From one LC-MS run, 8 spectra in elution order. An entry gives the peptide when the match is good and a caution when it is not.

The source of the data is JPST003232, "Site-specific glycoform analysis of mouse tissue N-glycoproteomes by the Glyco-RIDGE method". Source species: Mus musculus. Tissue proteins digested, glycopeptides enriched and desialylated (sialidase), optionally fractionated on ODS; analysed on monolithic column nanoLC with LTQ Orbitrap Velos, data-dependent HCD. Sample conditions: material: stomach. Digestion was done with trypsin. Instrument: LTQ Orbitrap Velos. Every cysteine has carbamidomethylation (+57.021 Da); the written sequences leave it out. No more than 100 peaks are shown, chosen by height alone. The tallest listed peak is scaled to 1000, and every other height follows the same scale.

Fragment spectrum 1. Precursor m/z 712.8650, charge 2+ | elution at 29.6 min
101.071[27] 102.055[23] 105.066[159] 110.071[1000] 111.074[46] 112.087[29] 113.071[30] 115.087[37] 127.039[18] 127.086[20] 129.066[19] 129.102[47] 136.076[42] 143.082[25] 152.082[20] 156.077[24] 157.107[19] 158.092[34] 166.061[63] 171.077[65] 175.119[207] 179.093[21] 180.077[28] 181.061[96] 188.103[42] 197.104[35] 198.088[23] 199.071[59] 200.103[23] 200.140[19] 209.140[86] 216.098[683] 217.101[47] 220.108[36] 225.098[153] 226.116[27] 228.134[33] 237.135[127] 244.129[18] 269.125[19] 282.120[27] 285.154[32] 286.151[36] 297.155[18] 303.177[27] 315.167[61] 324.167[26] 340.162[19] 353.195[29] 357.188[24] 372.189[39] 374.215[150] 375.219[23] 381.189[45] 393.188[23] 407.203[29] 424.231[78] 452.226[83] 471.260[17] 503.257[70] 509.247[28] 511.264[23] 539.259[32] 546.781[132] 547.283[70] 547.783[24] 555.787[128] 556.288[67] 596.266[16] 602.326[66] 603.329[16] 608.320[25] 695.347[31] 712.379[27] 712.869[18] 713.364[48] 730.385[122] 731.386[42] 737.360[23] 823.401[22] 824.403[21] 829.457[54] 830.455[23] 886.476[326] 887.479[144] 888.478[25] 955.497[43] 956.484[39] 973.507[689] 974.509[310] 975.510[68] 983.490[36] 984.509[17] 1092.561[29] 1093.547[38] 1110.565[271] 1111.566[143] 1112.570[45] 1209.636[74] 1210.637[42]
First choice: SQVHSGVQVEAQR [99%]
Precursor mass error: -0.9 ppm
Annotated peaks: 101.071 [Imm-Q], 102.055 [Imm-E], 110.071 [Imm-H], 111.074 [Imm-H isotope], 112.087 [Imm-R-NH3], 157.107 [y1-H2O], 158.092 [y1-NH3], 175.119 [y1], 188.103 [a2], 197.104 [internal-HS-CO], 198.088 [b2-H2O], 199.071 [b2-NH3], 200.103 [internal-AQ], 200.140 [internal-QV-CO], 209.140 [internal-VH-CO], 216.098 [b2], 217.101 [b2 isotope], 225.098 [internal-HS], 228.134 [internal-QV], 237.135 [internal-VH], 244.129 [internal-SGV], 282.120 [internal-HSG], 285.154 [internal-GVQ], 286.151 [y2-NH3], 297.155 [b3-H2O], 303.177 [y2], 315.167 [b3], 324.167 [internal-VHS], 357.188 [y3-NH3], 372.189 [internal-SGVQ], 374.215 [y3], 375.219 [y3 isotope], 381.189 [internal-VHSG], 424.231 [a4], 452.226 [b4], 503.257 [y4], 511.264 [a5], 539.259 [b5], 546.781 [y10-H2O^2], 547.283 [y10-H2O^2 isotope], 547.783 [y10-H2O^2 2nd isotope], 555.787 [y10^2], 556.288 [y10^2 isotope], 602.326 [y5], 603.329 [y5 isotope], 695.347 [b7], 712.869 [prec^2], 730.385 [y6], 731.386 [y6 isotope], 823.401 [b8], 824.403 [b8 isotope], 829.457 [y7], 830.455 [y7 isotope], 886.476 [y8], 887.479 [y8 isotope], 888.478 [y8 2nd isotope], 955.497 [y9-H2O], 956.484 [y9-NH3], 973.507 [y9], 974.509 [y9 isotope], 975.510 [y9 2nd isotope], 1092.561 [y10-H2O], 1093.547 [y10-NH3], 1110.565 [y10], 1111.566 [y10 isotope], 1112.570 [y10 2nd isotope], 1209.636 [y11], 1210.637 [y11 isotope]

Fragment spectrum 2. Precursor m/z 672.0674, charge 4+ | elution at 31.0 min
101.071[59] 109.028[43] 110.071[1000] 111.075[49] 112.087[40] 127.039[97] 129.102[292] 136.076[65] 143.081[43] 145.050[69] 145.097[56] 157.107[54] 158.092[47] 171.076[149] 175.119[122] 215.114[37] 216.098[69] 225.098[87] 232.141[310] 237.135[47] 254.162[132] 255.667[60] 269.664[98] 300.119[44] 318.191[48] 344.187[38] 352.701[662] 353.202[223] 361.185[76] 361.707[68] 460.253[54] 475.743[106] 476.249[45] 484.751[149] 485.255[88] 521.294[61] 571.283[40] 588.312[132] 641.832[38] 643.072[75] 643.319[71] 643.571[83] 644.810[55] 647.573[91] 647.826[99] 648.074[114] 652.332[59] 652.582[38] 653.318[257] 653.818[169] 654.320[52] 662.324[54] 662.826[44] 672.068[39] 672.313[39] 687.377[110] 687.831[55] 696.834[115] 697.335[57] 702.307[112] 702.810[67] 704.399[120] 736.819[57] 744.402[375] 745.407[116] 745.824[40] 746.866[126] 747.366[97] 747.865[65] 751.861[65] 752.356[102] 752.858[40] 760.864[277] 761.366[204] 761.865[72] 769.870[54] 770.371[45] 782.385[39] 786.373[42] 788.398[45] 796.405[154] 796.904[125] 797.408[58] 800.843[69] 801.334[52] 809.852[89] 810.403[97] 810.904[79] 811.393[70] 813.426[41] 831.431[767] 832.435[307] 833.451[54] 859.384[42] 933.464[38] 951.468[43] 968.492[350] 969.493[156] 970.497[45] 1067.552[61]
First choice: RPRQPS[+79.9663]PSQSSDSQVHSGVQVEGR [90%]; or RPRQPSPS[+79.9663]QSSDSQVHSGVQVEGR [5%]
Localization is not certain.
Precursor mass error: -0.4 ppm
Annotated peaks under the best match: 101.071 [Imm-Q], 110.071 [Imm-H], 111.075 [Imm-H isotope], 112.087 [Imm-R-NH3], 157.107 [y1-H2O], 158.092 [y1-NH3], 175.119 [y1], 215.114 [y2-NH3], 216.098 [internal-SQ], 225.098 [internal-HS], 232.141 [y2], 237.135 [b2-NH3], 254.162 [b2], 269.664 [b4^2], 318.191 [b5^2], 352.701 [b6-H3PO4^2], 353.202 [b6-H3PO4^2 isotope], 361.185 [y3], 460.253 [y4], 475.743 [y9-H2O^2], 476.249 [y9-H2O^2 isotope], 484.751 [y9^2], 485.255 [y9^2 isotope], 521.294 [b4-NH3], 571.283 [y5-NH3], 588.312 [y5], 641.832 [y12^2], 647.573 [prec-H3PO4^4], 647.826 [prec-H3PO4^4 isotope], 648.074 [prec-H3PO4^4 2nd isotope], 653.318 [b12-H3PO4^2], 653.818 [b12-H3PO4^2 isotope], 654.320 [b12-H3PO4^2 2nd isotope], 672.068 [prec^4], 672.313 [prec^4 isotope], 687.377 [y6], 696.834 [b13-H3PO4^2], 697.335 [b13-H3PO4^2 isotope], 702.307 [b12^2], 702.810 [b12^2 isotope], 704.399 [b6-H3PO4], 736.819 [b13-H2O^2], 744.402 [y7], 745.407 [y7 isotope], 745.824 [b13^2], 760.864 [b14-H3PO4^2], 761.366 [b14-H3PO4^2 isotope], 761.865 [b14-H3PO4^2 2nd isotope], 786.373 [y15^2], 800.843 [b14-H2O^2], 801.334 [b14-NH3^2], 809.852 [b14^2], 810.403 [b15-H3PO4^2], 810.904 [b15-H3PO4^2 isotope], 813.426 [y8-H2O], 831.431 [y8], 832.435 [y8 isotope], 859.384 [b15^2], 951.468 [y9-NH3], 968.492 [y9], 969.493 [y9 isotope], 970.497 [y9 2nd isotope], 1067.552 [y10]

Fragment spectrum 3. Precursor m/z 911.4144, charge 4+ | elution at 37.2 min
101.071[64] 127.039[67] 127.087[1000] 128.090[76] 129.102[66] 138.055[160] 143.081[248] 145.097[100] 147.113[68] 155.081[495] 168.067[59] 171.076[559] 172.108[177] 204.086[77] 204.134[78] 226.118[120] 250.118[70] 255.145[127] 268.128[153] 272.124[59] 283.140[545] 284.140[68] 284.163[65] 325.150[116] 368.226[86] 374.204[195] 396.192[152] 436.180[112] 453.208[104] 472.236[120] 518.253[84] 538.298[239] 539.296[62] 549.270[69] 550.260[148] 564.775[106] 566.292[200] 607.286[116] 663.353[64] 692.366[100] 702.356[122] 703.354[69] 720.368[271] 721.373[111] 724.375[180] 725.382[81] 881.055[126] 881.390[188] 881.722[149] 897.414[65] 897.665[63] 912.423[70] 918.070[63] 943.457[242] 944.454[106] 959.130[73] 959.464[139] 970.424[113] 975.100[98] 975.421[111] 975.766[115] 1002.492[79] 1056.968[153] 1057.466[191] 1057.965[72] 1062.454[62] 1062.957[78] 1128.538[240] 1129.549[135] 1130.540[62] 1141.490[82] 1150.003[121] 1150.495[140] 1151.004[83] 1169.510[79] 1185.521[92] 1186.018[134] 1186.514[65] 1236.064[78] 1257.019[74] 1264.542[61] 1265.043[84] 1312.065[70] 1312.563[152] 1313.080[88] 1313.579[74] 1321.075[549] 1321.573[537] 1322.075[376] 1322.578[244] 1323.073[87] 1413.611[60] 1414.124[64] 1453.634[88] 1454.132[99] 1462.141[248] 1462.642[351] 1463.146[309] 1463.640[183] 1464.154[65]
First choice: GPP[+15.9949]GPQGLPGQP[+15.9949]GTAGEP[+15.9949]GRDGNP[+15.9949]GSDGQPGRDGSP[+15.9949]GGK [70%]; or another sequence or form [30%]
Annotated peaks: 101.071 [Imm-Q], 127.087 [a2], 128.090 [a2 isotope], 129.102 [y1-H2O], 143.081 [internal-P[+15.9949]G-CO], 147.113 [y1], 155.081 [b2], 171.076 [internal-P[+15.9949]G], 204.134 [y2], 226.118 [internal-PQ], 250.118 [b3-H2O], 268.128 [b3], 272.124 [internal-P[+15.9949]GT], 283.140 [internal-GPQ], 284.140 [internal-GPQ isotope], 325.150 [b4], 374.204 [y4], 453.208 [internal-P[+15.9949]GPQG], 472.236 [y10^2], 518.253 [y6], 550.260 [b6], 564.775 [y12^2], 566.292 [internal-P[+15.9949]GPQGL], 607.286 [b7], 702.356 [b8-H2O], 703.354 [b8-H2O isotope], 720.368 [b8], 721.373 [b8 isotope], 881.055 [y28^3], 881.390 [y28^3 isotope], 881.722 [y28^3 2nd isotope], 943.457 [y10], 944.454 [y10 isotope], 975.100 [y31^3], 1002.492 [b11], 1056.968 [y22^2], 1057.466 [y22^2 isotope], 1057.965 [y22^2 2nd isotope], 1128.538 [y12], 1129.549 [y12 isotope], 1141.490 [y24-NH3^2], 1150.003 [y24^2], 1150.495 [y24^2 isotope], 1151.004 [y24^2 2nd isotope], 1185.521 [y25^2], 1186.018 [y25^2 isotope], 1186.514 [y25^2 2nd isotope], 1236.064 [y26^2], 1264.542 [y27^2], 1265.043 [y27^2 isotope], 1312.065 [y28-H2O^2], 1312.563 [y14-H2O], 1321.075 [y28^2], 1321.573 [y28^2 isotope], 1322.075 [y28^2 2nd isotope], 1322.578 [y28^2 3rd isotope], 1413.611 [y30^2], 1414.124 [y30^2 isotope], 1453.634 [y31-NH3^2], 1454.132 [y31-NH3^2 isotope], 1462.141 [y31^2], 1462.642 [y31^2 isotope], 1463.146 [y31^2 2nd isotope], 1463.640 [y31^2 3rd isotope]

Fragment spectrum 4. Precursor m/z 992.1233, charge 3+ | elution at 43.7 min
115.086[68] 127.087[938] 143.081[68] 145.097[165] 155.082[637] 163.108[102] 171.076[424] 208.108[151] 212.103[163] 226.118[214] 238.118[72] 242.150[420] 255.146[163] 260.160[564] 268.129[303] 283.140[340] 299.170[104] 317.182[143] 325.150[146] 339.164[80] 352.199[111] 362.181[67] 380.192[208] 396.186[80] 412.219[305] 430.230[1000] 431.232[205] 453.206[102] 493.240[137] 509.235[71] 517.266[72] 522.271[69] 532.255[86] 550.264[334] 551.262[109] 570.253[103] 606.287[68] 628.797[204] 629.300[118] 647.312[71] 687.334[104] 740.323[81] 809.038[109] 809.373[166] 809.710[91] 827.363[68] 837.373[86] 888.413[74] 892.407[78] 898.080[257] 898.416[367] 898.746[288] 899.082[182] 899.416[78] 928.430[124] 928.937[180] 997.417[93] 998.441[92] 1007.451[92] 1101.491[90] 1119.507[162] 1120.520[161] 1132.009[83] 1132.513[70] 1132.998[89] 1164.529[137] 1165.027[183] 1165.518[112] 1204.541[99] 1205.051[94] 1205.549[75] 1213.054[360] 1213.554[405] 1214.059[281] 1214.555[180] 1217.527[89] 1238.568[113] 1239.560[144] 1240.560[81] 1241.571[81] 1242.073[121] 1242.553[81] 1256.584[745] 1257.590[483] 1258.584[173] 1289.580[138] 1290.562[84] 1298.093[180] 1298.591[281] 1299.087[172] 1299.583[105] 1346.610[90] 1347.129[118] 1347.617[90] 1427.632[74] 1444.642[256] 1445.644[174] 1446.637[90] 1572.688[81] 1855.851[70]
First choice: GPAGPP[+15.9949]GPP[+15.9949]GASGSP[+15.9949]GLQGMP[+15.9949]GERGGP[+15.9949]GSP[+15.9949]GP[+15.9949]K [75%]; or another sequence or form [25%]
Annotated peaks: 127.087 [a2], 143.081 [internal-P[+15.9949]G-CO], 155.082 [b2], 171.076 [internal-P[+15.9949]G], 208.108 [b3-H2O], 226.118 [b3], 242.150 [y2-H2O], 255.146 [a4], 260.160 [y2], 268.129 [internal-GPP[+15.9949]], 283.140 [b4], 299.170 [y3-H2O], 317.182 [y3], 325.150 [internal-GPP[+15.9949]G], 339.164 [internal-AGPP[+15.9949]], 352.199 [a5], 362.181 [b5-H2O], 380.192 [b5], 412.219 [y4-H2O], 430.230 [y4], 431.232 [y4 isotope], 493.240 [b6], 509.235 [internal-P[+15.9949]GPP[+15.9949]GA], 517.266 [y5], 522.271 [a7], 532.255 [b7-H2O], 550.264 [b7], 551.262 [b7 isotope], 628.797 [y13^2], 629.300 [y13^2 isotope], 647.312 [b8], 687.334 [y7], 888.413 [b11], 928.430 [y19^2], 928.937 [y19^2 isotope], 1101.491 [b14-H2O], 1119.507 [b14], 1120.520 [b14 isotope], 1164.529 [y25^2], 1165.027 [y25^2 isotope], 1204.541 [y26-NH3^2], 1205.051 [y26-NH3^2 isotope], 1205.549 [y26-NH3^2 2nd isotope], 1213.054 [y26^2], 1213.554 [y26^2 isotope], 1214.059 [y26^2 2nd isotope], 1214.555 [y26^2 3rd isotope], 1238.568 [y13-H2O], 1239.560 [y13-NH3], 1240.560 [y13-NH3 isotope], 1241.571 [y27^2], 1242.073 [y27^2 isotope], 1256.584 [y13], 1257.590 [y13 isotope], 1258.584 [y13 2nd isotope], 1289.580 [b16], 1298.093 [y28^2], 1298.591 [y28^2 isotope], 1299.087 [y28^2 2nd isotope], 1299.583 [y28^2 3rd isotope], 1346.610 [y29^2], 1427.632 [y15-NH3], 1444.642 [y15], 1445.644 [y15 isotope], 1446.637 [y15 2nd isotope], 1572.688 [y16], 1855.851 [y19]

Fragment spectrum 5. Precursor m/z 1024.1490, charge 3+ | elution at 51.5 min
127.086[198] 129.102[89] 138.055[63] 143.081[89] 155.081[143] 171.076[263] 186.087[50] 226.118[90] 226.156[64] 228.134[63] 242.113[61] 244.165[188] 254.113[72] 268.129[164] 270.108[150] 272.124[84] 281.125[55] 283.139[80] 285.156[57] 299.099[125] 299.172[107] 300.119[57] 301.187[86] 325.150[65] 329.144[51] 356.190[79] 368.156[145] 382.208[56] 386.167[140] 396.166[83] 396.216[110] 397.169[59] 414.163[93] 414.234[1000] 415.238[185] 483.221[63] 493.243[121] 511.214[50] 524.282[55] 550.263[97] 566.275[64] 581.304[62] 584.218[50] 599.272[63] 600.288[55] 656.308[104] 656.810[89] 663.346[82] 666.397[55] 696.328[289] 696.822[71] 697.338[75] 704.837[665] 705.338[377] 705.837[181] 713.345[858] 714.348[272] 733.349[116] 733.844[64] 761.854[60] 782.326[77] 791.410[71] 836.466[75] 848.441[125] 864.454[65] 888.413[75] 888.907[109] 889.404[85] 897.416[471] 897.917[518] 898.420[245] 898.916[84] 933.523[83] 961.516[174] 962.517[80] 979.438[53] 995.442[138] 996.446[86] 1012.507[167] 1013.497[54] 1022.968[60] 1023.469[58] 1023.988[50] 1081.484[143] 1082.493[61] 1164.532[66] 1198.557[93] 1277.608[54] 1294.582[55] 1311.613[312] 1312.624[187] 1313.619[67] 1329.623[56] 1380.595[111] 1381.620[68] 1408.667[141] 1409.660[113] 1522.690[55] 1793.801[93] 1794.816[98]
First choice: GDSGPP[+15.9949]GPQGLQGIP[+15.9949]GTGGPP[+15.9949]GENGKP[+15.9949]GEP[+15.9949]GPK [65%]; or GDSGPPGP[+15.9949]QGLQGIP[+15.9949]GTGGPP[+15.9949]GENGKP[+15.9949]GEP[+15.9949]GPK [10%]; or another sequence or form [25%]
Localization is not certain.
Annotated peaks under the best match: 127.086 [internal-GP-CO], 129.102 [y1-H2O], 143.081 [internal-P[+15.9949]G-CO], 155.081 [internal-GP], 171.076 [internal-P[+15.9949]G], 186.087 [internal-QG], 226.118 [internal-PQ], 226.156 [y2-H2O], 242.113 [internal-SGP], 244.165 [y2], 254.113 [internal-P[+15.9949]GT-H2O], 268.129 [internal-GPP[+15.9949]], 272.124 [internal-P[+15.9949]GT], 283.139 [internal-GPQ], 299.099 [b4-H2O], 299.172 [internal-QGL], 300.119 [internal-P[+15.9949]GE], 301.187 [y3], 325.150 [internal-GPP[+15.9949]G], 329.144 [internal-P[+15.9949]GTG], 356.190 [internal-GLQG], 386.167 [a5], 397.169 [internal-PP[+15.9949]GE], 414.163 [b5], 414.234 [y4], 415.238 [y4 isotope], 483.221 [internal-P[+15.9949]GTGGP], 493.243 [internal-PP[+15.9949]GPQ], 511.214 [internal-PP[+15.9949]GEN], 524.282 [internal-PQGLQ], 550.263 [internal-PP[+15.9949]GPQG], 581.304 [internal-PQGLQG], 656.308 [y13^2], 656.810 [y13^2 isotope], 704.837 [y14^2], 705.338 [y14^2 isotope], 705.837 [y14^2 2nd isotope], 713.345 [y7], 714.348 [y7 isotope], 733.349 [y15^2], 733.844 [y15^2 isotope], 761.854 [y16^2], 888.413 [y19-H2O^2], 888.907 [y19-NH3^2], 889.404 [y19-NH3^2 isotope], 897.416 [y19^2], 897.917 [y19^2 isotope], 898.420 [y19^2 2nd isotope], 898.916 [y19^2 3rd isotope], 979.438 [b11], 1012.507 [y10], 1164.532 [b13], 1198.557 [y12], 1277.608 [b14], 1294.582 [y13-NH3], 1311.613 [y13], 1312.624 [y13 isotope], 1313.619 [y13 2nd isotope], 1408.667 [y14], 1409.660 [y14 isotope]

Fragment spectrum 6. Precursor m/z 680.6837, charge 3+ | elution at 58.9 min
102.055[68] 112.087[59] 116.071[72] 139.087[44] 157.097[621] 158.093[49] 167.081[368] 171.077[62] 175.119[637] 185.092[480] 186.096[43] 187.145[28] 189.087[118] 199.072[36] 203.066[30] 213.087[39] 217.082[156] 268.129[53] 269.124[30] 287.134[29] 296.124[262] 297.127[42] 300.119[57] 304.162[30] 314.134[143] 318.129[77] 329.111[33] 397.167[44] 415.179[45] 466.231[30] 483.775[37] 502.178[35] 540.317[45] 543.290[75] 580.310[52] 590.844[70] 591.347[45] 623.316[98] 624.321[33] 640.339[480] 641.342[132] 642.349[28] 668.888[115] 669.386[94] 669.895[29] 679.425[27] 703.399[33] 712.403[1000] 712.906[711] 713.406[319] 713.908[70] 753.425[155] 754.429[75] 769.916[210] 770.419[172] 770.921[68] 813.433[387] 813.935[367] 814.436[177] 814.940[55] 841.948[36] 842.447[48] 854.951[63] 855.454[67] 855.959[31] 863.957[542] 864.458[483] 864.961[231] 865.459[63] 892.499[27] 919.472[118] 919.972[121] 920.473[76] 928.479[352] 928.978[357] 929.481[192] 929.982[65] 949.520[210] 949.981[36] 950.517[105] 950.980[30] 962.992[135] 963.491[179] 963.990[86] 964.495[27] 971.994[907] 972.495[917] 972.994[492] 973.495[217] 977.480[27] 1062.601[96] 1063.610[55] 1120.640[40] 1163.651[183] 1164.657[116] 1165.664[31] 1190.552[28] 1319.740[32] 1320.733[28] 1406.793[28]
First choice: PSETSDSGVTLGRLPPAAER [99%]
Precursor mass error: +0.5 ppm
Source protein: Laminin subunit alpha-4 (Lama4, P97927)
Annotated peaks: 102.055 [Imm-E], 112.087 [Imm-R-NH3], 157.097 [a2], 158.093 [y1-NH3], 167.081 [b2-H2O], 171.077 [internal-TS-H2O], 175.119 [y1], 185.092 [b2], 186.096 [b2 isotope], 189.087 [internal-TS], 199.072 [internal-SE-H2O], 203.066 [internal-SD], 217.082 [internal-SE], 287.134 [y2-NH3], 296.124 [b3-H2O], 297.127 [b3-H2O isotope], 300.119 [internal-SET-H2O], 304.162 [y2], 314.134 [b3], 318.129 [internal-SET], 397.167 [b4-H2O], 415.179 [b4], 466.231 [internal-PPAAE], 483.775 [y9^2], 540.317 [y10^2], 543.290 [y5], 590.844 [y11^2], 591.347 [y11^2 isotope], 623.316 [y6-NH3], 624.321 [y6-NH3 isotope], 640.339 [y6], 641.342 [y6 isotope], 642.349 [y6 2nd isotope], 668.888 [y13^2], 669.386 [y13^2 isotope], 703.399 [y14-H2O^2], 712.403 [y14^2], 712.906 [y14^2 isotope], 713.406 [y14^2 2nd isotope], 713.908 [y14^2 3rd isotope], 753.425 [y7], 754.429 [y7 isotope], 769.916 [y15^2], 770.419 [y15^2 isotope], 770.921 [y15^2 2nd isotope], 813.433 [y16^2], 813.935 [y16^2 isotope], 814.436 [y16^2 2nd isotope], 814.940 [y16^2 3rd isotope], 854.951 [y17-H2O^2], 855.454 [y17-H2O^2 isotope], 855.959 [y17-H2O^2 2nd isotope], 863.957 [y17^2], 864.458 [y17^2 isotope], 864.961 [y17^2 2nd isotope], 865.459 [y17^2 3rd isotope], 892.499 [y8-NH3], 919.472 [y18-H2O^2], 919.972 [y18-H2O^2 isotope], 920.473 [y18-H2O^2 2nd isotope], 928.479 [y18^2], 928.978 [y18^2 isotope], 929.481 [y18^2 2nd isotope], 929.982 [y18^2 3rd isotope], 949.520 [y9-NH3], 950.517 [y9-NH3 isotope], 962.992 [y19-H2O^2], 963.491 [y19-H2O^2 isotope], 963.990 [y19-H2O^2 2nd isotope], 964.495 [y19-H2O^2 3rd isotope], 971.994 [y19^2], 972.495 [y19^2 isotope], 972.994 [y19^2 2nd isotope], 973.495 [y19^2 3rd isotope], 1062.601 [y10-NH3], 1063.610 [y10-NH3 isotope], 1163.651 [y11-NH3], 1164.657 [y11-NH3 isotope], 1165.664 [y11-NH3 2nd isotope], 1319.740 [y13-NH3], 1320.733 [y13-NH3 isotope]

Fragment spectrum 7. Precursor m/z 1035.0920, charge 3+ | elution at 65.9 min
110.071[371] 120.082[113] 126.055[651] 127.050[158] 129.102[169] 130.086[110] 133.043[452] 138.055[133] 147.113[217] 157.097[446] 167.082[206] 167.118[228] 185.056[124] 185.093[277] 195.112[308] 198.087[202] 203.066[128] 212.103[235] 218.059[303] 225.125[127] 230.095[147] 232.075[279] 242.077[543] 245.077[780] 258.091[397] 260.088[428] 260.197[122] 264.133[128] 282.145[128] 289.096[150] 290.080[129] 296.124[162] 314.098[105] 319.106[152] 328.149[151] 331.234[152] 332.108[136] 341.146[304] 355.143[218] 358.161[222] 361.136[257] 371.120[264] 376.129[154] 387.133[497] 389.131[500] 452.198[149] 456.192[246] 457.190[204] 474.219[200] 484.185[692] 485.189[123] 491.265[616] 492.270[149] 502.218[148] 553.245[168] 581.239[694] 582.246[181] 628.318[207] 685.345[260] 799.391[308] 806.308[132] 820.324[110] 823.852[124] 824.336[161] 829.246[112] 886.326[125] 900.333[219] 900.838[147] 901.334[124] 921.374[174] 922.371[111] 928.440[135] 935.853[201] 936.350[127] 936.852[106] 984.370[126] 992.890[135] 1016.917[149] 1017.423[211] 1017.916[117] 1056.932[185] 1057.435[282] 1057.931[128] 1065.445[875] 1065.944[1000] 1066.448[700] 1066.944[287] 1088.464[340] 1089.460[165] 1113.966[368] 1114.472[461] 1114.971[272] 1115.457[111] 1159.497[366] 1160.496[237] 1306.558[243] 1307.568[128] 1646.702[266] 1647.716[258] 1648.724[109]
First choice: GSDELGCASPPPCEPNEFACENGHCALK [99%]
Precursor mass error: -1.1 ppm
Source protein: Basement membrane-specific heparan sulfate proteoglycan core protein (Hspg2, Q05793)
Annotated peaks: 110.071 [Imm-H], 120.082 [Imm-F], 127.050 [b2-H2O], 129.102 [y1-H2O], 130.086 [y1-NH3], 133.043 [Imm-C(cam)], 147.113 [y1], 242.077 [b3-H2O], 260.088 [b3], 260.197 [y2], 264.133 [internal-SPP-H2O], 282.145 [internal-SPP], 289.096 [internal-GCA], 314.098 [internal-SDE-H2O], 319.106 [internal-CAS], 331.234 [y3], 332.108 [internal-SDE], 341.146 [internal-EPN], 355.143 [internal-PPC], 358.161 [internal-DEL], 361.136 [a4], 371.120 [b4-H2O], 376.129 [internal-GCAS], 387.133 [internal-PCE], 389.131 [b4], 452.198 [internal-PPPC], 474.219 [a5], 484.185 [internal-PPCE], 485.189 [internal-PPCE isotope], 491.265 [y4], 492.270 [y4 isotope], 502.218 [b5], 581.239 [internal-PPPCE], 582.246 [internal-PPPCE isotope], 628.318 [y5], 685.345 [y6], 799.391 [y7], 823.852 [y14^2], 928.440 [y8], 1016.917 [y17^2], 1017.423 [y17^2 isotope], 1017.916 [y17^2 2nd isotope], 1056.932 [y18-NH3^2], 1057.435 [y18-NH3^2 isotope], 1057.931 [y18-NH3^2 2nd isotope], 1065.445 [y18^2], 1065.944 [y18^2 isotope], 1066.448 [y18^2 2nd isotope], 1066.944 [y18^2 3rd isotope], 1088.464 [y9], 1089.460 [y9 isotope], 1113.966 [y19^2], 1114.472 [y19^2 isotope], 1114.971 [y19^2 2nd isotope], 1159.497 [y10], 1160.496 [y10 isotope], 1306.558 [y11], 1307.568 [y11 isotope], 1646.702 [y14], 1647.716 [y14 isotope], 1648.724 [y14 2nd isotope]

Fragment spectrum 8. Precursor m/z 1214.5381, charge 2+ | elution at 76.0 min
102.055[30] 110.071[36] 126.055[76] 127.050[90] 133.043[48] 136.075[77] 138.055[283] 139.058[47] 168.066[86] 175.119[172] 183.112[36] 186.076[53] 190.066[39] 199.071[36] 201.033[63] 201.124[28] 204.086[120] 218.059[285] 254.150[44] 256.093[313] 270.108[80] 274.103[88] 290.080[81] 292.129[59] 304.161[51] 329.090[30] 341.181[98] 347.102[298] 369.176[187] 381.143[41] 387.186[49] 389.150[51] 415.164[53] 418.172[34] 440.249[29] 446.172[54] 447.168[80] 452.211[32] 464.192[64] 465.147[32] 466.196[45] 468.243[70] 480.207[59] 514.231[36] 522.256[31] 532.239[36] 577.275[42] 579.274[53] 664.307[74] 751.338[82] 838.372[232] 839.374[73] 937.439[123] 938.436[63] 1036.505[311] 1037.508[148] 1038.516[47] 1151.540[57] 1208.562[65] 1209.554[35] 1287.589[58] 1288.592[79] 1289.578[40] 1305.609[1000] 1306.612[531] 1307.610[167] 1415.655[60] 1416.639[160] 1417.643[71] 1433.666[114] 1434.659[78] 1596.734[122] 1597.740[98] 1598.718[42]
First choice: GCEVN[+0.9840]GTLYQPGDVVSSSLCER [90%]
Precursor mass error: -2.7 ppm
Annotated peaks: 102.055 [Imm-E], 133.043 [Imm-C(cam)], 136.075 [Imm-Y], 175.119 [y1], 183.112 [internal-SL-H2O], 190.066 [a2], 201.124 [internal-SL], 218.059 [b2], 256.093 [internal-N[+0.9840]GT-H2O], 270.108 [internal-PGD], 274.103 [internal-N[+0.9840]GT], 290.080 [internal-CE], 292.129 [internal-YQ], 304.161 [y2], 329.090 [b3-H2O], 347.102 [b3], 369.176 [internal-PGDV], 387.186 [internal-N[+0.9840]GTL], 389.150 [internal-CEV], 418.172 [a4], 446.172 [b4], 447.168 [y3-NH3], 464.192 [y3], 468.243 [internal-PGDVV], 577.275 [y4], 664.307 [y5], 751.338 [y6], 838.372 [y7], 839.374 [y7 isotope], 937.439 [y8], 938.436 [y8 isotope], 1036.505 [y9], 1037.508 [y9 isotope], 1038.516 [y9 2nd isotope], 1151.540 [y10], 1208.562 [y11], 1287.589 [y12-H2O], 1288.592 [y12-NH3], 1305.609 [y12], 1306.612 [y12 isotope], 1307.610 [y12 2nd isotope], 1415.655 [y13-H2O], 1416.639 [y13-NH3], 1417.643 [y13-NH3 isotope], 1433.666 [y13], 1434.659 [y13 isotope], 1596.734 [y14], 1597.740 [y14 isotope]